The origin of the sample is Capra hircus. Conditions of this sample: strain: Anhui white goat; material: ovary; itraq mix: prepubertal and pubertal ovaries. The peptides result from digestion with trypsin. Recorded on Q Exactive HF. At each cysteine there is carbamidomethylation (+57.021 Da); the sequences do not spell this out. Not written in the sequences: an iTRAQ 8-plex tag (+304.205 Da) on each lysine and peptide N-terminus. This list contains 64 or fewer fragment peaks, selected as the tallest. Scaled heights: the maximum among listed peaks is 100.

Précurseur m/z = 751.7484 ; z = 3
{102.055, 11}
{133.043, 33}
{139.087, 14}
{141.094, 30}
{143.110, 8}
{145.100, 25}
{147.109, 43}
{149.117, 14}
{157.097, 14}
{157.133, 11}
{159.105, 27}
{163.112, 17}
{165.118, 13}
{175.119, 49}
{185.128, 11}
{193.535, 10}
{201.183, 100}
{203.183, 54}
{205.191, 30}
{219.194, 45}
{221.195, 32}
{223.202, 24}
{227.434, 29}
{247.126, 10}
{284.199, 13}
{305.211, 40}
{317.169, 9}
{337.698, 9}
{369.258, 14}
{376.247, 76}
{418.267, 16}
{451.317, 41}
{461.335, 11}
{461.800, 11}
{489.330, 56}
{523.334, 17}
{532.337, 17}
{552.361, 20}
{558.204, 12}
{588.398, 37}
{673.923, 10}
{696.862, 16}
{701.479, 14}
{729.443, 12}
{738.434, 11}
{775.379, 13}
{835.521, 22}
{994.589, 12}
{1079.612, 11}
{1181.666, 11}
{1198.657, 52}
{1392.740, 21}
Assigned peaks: Imm-E (102.055), Imm-C(cam) (133.043), y1+ (175.119), tag ion (305.211), b1+ (376.247), y4++ (418.267), a2+ (461.335), b2+ (489.330), PTDED internal (558.204), b3+ (588.398), y9++ (696.862), b4+ (701.479), y4+ (835.521), y6+ (1079.612), y9+ (1392.740)
Top hit: AIVICPTDEDLKDR, probability 0.99
PTMs: only the fixed ones
Monoisotopic mass: 2252.2296 Da
Error: -2.8 ppm
Matched intensity: 34%
Cleavages seen: 8 of 13
Precursor neutral mass: 2252.223 Da
Order taken from the database: P6-D8, E9-D10, L11-D13